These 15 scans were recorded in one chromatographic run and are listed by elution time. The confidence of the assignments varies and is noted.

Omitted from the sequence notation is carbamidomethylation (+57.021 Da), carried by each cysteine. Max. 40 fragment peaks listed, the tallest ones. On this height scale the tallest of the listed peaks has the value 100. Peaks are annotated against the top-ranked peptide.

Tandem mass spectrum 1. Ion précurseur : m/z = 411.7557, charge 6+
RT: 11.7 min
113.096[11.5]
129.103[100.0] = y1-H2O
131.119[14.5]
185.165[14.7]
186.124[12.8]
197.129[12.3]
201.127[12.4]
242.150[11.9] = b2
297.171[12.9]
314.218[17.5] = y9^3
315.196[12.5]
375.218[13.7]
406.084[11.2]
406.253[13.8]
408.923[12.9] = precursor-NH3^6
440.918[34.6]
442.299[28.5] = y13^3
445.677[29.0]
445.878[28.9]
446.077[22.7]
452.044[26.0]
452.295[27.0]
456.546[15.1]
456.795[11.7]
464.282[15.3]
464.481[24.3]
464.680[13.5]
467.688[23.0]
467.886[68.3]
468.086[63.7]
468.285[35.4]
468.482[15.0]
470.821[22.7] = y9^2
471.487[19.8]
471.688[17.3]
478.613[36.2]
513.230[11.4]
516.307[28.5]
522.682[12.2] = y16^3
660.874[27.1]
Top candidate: LQAKSDEKAAVAGKKPVVGKKGKK
Confidence: about even
Alternative assignments: none

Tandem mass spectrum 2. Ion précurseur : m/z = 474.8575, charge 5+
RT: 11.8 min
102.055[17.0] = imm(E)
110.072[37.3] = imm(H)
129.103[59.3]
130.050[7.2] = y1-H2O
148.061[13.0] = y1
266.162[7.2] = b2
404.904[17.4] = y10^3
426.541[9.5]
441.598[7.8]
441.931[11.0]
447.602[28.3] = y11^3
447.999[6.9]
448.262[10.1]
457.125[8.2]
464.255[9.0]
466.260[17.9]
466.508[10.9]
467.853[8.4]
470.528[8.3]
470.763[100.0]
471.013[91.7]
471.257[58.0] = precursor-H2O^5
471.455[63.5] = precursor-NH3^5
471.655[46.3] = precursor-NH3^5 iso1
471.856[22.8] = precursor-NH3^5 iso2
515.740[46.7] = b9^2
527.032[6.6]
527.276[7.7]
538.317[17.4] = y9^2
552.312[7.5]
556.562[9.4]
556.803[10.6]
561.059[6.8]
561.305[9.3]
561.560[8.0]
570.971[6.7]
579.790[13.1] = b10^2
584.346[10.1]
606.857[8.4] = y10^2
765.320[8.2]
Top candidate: HKYSGREGDKHTLSKKELKE
Confidence: highly likely
Alternative assignments: none
Monoisotopic mass: 2369.2452 Da
Share of listed intensity explained: 47%
Bonds covered: 5 of 19
Source protein: Protein S100-A6 (S100A6, P06703)
Residues the ladder does not order: H1-K2, Y3-D9, T12-K19

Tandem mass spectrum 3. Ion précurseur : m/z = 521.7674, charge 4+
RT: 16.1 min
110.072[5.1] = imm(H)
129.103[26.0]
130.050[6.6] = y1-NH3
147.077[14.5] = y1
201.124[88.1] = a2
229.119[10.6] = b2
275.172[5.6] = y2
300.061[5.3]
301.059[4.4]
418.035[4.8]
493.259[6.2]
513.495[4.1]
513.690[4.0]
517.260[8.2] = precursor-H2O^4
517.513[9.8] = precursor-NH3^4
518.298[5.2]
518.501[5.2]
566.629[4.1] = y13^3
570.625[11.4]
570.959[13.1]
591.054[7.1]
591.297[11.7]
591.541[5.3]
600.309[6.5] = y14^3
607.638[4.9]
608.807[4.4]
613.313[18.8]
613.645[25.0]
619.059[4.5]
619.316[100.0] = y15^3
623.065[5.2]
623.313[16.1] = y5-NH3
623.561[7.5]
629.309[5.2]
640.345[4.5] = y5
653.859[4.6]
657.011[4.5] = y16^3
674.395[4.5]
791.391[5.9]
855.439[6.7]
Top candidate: DLGTDKDKEQWKEVHKQ
Confidence: highly likely
Alternative assignments: none
Monoisotopic mass: 2083.0334 Da
Share of listed intensity explained: 57%
Bonds covered: 7 of 16
Source protein: L-lactate dehydrogenase A chain (LDHA, P00338)
Residues the ladder does not order: D5-K12, E13-H15

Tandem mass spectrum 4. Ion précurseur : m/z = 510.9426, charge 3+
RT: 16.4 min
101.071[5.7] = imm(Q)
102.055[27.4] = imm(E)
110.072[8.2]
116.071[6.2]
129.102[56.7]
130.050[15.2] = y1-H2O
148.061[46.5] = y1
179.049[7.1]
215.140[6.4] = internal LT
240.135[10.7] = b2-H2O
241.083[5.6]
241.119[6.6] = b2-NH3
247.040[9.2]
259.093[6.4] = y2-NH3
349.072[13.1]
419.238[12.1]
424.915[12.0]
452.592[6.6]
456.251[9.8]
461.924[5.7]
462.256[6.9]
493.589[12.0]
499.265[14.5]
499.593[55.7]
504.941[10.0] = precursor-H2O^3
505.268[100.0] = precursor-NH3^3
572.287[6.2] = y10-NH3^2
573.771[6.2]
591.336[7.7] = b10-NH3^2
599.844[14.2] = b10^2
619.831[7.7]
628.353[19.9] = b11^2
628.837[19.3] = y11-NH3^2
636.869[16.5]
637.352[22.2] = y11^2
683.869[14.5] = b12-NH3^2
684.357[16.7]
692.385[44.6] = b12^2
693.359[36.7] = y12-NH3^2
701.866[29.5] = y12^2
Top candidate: KELTAEKRLEGQE
Confidence: highly likely
Alternative assignments: none
Monoisotopic mass: 1529.8049 Da
Share of listed intensity explained: 61%
Bonds covered: 5 of 12
Source protein: Chromogranin-A (CHGA, P10645)
Residues the ladder does not order: L3-E10

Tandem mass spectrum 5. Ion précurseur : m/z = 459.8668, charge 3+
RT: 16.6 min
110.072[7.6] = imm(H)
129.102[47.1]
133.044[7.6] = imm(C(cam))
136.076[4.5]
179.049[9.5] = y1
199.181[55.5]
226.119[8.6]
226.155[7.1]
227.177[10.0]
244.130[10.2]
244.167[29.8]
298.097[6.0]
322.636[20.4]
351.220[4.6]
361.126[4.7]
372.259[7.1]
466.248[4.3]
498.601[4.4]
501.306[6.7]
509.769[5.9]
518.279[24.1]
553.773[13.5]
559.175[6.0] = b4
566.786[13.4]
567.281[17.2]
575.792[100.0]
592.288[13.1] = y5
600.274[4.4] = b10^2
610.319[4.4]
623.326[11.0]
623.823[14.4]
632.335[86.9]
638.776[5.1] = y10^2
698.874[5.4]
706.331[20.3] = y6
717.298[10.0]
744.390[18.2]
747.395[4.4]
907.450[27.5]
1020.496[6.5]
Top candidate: TCHCINGRLSC
Confidence: highly likely
Alternative assignments: none
Monoisotopic mass: 1376.5748 Da
Share of listed intensity explained: 11%
Bonds covered: 5 of 10
Source protein: Mucin-6 (MUC6, Q6W4X9)
Residues the ladder does not order: C2-C4, G7-S10

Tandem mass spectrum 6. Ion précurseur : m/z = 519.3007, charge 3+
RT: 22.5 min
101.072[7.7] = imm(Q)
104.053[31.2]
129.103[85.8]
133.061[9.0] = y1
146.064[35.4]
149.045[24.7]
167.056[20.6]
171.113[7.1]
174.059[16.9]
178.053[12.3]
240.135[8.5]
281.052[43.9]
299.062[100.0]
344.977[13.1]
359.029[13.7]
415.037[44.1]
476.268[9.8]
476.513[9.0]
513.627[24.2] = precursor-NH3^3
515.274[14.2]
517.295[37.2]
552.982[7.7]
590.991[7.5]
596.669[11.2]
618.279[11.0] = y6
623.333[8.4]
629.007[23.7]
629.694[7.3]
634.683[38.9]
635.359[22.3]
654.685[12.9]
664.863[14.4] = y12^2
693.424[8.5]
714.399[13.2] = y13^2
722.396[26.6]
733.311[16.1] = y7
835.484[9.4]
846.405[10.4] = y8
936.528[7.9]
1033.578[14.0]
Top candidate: KVIQKILDGGNKEN
Confidence: highly likely
Alternative assignments: none
Monoisotopic mass: 1554.8730 Da
Share of listed intensity explained: 13%
Bonds covered: 6 of 13
Source protein: C-X-C motif chemokine 5 (CXCL5, P42830)
Residues the ladder does not order: I3-I6, G9-E13

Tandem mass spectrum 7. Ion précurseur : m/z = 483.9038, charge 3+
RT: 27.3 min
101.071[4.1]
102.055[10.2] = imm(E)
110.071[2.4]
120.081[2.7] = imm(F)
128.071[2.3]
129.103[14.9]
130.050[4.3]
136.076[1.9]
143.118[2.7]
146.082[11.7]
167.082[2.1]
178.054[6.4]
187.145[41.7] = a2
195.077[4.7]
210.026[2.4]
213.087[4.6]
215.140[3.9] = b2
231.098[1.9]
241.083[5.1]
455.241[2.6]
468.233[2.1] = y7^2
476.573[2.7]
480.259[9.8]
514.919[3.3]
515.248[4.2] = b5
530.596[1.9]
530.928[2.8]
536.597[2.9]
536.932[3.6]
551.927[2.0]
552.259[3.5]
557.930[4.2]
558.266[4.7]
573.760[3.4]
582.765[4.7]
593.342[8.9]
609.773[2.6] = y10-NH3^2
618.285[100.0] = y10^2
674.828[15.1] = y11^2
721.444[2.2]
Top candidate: TIGNERFRCPEA
Confidence: highly likely
Alternative assignments: none
Monoisotopic mass: 1448.6830 Da
Share of listed intensity explained: 58%
Bonds covered: 3 of 11
Residues the ladder does not order: G3-E5, R6-A12

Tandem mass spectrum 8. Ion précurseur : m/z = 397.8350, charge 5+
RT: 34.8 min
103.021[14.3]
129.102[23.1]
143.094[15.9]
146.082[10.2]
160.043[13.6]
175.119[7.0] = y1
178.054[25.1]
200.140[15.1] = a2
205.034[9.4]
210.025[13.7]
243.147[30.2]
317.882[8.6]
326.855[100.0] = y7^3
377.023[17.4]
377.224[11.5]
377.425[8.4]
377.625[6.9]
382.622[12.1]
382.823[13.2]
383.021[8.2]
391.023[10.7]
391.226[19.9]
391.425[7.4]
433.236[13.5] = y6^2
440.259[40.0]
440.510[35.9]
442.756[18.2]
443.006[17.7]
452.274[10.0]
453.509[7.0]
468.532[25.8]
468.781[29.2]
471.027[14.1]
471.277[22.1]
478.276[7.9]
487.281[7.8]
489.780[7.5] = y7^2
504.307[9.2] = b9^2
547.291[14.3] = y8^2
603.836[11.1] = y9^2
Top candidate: NLARVPKLDLKRQYDR
Confidence: highly likely
Alternative assignments: none
Monoisotopic mass: 1984.1330 Da
Share of listed intensity explained: 26%
Bonds covered: 5 of 15
Source protein: Secretogranin-1 (CHGB, P05060)
Residues the ladder does not order: N1-K7, K11-D15

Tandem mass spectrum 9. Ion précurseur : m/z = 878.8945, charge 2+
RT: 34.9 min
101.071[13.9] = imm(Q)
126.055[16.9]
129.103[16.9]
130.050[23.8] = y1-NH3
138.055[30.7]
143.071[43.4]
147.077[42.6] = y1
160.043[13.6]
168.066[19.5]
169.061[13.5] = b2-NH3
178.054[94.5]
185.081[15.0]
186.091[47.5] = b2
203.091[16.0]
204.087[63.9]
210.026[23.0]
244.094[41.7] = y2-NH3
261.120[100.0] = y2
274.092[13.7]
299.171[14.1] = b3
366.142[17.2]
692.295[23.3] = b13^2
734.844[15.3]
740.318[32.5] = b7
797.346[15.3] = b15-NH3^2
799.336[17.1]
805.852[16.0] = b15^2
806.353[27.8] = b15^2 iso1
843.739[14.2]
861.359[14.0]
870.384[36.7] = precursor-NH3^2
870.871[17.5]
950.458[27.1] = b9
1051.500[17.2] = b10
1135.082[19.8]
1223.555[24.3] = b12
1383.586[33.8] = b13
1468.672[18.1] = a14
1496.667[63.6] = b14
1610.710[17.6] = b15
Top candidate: GQLGSCHPLTGDCINQ
Confidence: almost certain
Alternative assignments: none
Monoisotopic mass: 1755.7669 Da
Share of listed intensity explained: 57%
Bonds covered: 9 of 15
Source protein: Laminin subunit alpha-3 (LAMA3, Q16787)
Residues the ladder does not order: G1-Q2, G4-H7, P8-L9, G11-D12

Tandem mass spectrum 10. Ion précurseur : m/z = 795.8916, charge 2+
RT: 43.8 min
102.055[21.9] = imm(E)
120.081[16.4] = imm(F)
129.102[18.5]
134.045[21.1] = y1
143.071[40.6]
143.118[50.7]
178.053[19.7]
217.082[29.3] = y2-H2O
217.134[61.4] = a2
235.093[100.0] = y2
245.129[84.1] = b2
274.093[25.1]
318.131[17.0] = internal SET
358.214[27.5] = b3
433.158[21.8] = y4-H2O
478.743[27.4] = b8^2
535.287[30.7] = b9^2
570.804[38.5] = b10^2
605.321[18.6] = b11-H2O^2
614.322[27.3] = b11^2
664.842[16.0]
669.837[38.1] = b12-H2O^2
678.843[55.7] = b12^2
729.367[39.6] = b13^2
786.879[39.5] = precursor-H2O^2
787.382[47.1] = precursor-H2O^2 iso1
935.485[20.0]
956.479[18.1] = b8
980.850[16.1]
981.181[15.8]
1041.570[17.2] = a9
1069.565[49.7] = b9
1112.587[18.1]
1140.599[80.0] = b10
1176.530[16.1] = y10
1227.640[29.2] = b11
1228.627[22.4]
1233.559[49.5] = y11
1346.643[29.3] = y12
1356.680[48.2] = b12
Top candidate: PFLGPRQCIASETD
Confidence: highly likely
Alternative assignments: none
Monoisotopic mass: 1589.7508 Da
Share of listed intensity explained: 81%
Bonds covered: 9 of 13
Source protein: Left-right determination factor 1 (LEFTY1, O75610)
Residues the ladder does not order: P1-F2, P5-C8

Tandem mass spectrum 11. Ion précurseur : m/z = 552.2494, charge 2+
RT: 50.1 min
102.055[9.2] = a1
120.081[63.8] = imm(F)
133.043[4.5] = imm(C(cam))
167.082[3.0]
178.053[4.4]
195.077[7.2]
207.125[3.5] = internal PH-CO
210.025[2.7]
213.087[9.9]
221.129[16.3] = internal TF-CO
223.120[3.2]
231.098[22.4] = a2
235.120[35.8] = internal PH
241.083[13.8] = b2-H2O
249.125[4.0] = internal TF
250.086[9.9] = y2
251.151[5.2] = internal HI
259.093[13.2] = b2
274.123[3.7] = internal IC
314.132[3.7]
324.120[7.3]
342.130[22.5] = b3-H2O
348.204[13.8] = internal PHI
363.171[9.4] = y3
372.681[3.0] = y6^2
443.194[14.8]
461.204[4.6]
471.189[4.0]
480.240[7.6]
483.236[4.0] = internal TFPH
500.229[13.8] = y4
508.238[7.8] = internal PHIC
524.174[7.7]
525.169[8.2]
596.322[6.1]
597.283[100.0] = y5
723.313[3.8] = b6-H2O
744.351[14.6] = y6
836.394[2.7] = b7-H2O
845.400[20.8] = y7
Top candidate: EETFPHICA
Confidence: almost certain
Alternative assignments: none
Monoisotopic mass: 1102.4753 Da
Share of listed intensity explained: 82%
Bonds covered: 6 of 8
Source protein: Mucin-6 (MUC6, Q6W4X9)
Residues the ladder does not order: C8-A9

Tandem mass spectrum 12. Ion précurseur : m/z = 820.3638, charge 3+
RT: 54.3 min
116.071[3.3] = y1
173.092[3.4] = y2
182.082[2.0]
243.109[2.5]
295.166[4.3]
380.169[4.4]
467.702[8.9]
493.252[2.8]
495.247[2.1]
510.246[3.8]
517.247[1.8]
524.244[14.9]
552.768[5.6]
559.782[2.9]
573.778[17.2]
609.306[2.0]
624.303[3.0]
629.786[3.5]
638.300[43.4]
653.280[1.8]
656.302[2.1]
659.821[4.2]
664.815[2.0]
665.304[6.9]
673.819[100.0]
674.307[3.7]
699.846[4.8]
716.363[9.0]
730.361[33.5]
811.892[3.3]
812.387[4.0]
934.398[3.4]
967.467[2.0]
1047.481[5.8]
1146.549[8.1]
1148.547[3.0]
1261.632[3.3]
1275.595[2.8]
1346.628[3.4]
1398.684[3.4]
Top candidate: VAFVDKCCAADDKEACFAVEGP
Confidence: about even
Alternative assignments: none

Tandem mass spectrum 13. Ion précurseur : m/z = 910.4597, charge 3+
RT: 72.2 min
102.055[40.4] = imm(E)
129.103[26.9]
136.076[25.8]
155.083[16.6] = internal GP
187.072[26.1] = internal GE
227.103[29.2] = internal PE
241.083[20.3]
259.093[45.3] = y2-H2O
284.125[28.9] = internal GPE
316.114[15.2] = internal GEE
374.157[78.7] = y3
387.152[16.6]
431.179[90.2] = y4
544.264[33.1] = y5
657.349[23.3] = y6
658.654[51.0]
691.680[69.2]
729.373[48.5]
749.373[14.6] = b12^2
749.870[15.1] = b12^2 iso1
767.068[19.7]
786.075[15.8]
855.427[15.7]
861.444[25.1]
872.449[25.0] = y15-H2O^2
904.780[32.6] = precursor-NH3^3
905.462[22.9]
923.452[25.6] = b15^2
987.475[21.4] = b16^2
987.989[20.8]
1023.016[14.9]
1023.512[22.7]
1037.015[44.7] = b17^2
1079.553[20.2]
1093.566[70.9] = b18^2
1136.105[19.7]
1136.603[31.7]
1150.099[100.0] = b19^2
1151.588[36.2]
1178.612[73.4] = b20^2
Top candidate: DQGEERPRLWVMPNHQVLLGPEE
Confidence: highly likely
Alternative assignments: none
Monoisotopic mass: 2728.3391 Da
Share of listed intensity explained: 62%
Bonds covered: 7 of 22
Source protein: Proline-rich acidic protein 1 (PRAP1, Q96NZ9)
Residues the ladder does not order: D1-M12, P13-H15, P21-E23

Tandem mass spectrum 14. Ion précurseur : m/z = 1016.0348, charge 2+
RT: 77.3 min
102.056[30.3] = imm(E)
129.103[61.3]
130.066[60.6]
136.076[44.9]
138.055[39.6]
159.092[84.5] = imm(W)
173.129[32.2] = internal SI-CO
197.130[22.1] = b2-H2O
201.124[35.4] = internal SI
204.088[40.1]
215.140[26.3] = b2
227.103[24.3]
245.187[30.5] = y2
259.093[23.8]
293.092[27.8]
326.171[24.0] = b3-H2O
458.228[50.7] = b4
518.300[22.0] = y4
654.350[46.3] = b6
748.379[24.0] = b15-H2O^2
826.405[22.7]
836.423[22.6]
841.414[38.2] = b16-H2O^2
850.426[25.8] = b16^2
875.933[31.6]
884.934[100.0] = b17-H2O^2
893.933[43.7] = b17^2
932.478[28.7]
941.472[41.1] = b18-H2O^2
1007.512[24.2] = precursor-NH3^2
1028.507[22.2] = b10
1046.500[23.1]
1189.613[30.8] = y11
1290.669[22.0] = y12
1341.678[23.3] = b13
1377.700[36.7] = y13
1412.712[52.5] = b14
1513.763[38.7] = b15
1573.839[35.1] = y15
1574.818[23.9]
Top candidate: ITENPVSTGEKNAATWSIL
Confidence: highly likely
Alternative assignments: none
Monoisotopic mass: 2030.0320 Da
Share of listed intensity explained: 67%
Bonds covered: 11 of 18
Source protein: ICOS ligand (ICOSLG, O75144)
Residues the ladder does not order: I1-T2, E3-N4, P5-V6, G9-E10, K11-A13

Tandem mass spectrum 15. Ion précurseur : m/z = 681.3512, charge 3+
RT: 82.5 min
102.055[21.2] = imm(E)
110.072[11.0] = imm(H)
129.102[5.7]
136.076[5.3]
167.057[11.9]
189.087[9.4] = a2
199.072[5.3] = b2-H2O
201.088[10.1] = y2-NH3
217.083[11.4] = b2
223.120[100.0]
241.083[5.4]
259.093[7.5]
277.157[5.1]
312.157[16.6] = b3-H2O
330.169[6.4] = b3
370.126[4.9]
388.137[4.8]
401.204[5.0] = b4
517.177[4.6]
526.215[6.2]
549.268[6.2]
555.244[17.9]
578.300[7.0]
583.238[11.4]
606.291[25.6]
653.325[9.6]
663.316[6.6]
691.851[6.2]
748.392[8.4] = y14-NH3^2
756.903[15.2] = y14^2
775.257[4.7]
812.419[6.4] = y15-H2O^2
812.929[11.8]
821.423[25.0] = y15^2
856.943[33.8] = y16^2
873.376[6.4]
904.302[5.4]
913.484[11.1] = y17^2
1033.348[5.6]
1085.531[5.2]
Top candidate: DTLAETEARFGAQLAHIQA
Confidence: about even
Alternative assignments: none

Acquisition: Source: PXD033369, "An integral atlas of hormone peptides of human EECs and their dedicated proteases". The sample analysed here came from Homo sapiens. Human ileum-derived organoids with doxycycline-inducible NEUROG3 were differentiated into enteroendocrine cells to study prohormone processing. CRISPR-Cas9 knockouts of hormone-processing proteases (PCSK1, PCSK2, PCSK1/PCSK2, CPE, CPB1 and others) were compared with parental and wild-type sibling clones by peptidomics of intracellular lysates and stimulated secretomes, in technical triplicates. The experiment did not involve protease digestion of the sample. The measurements were made on Orbitrap Exploris 480.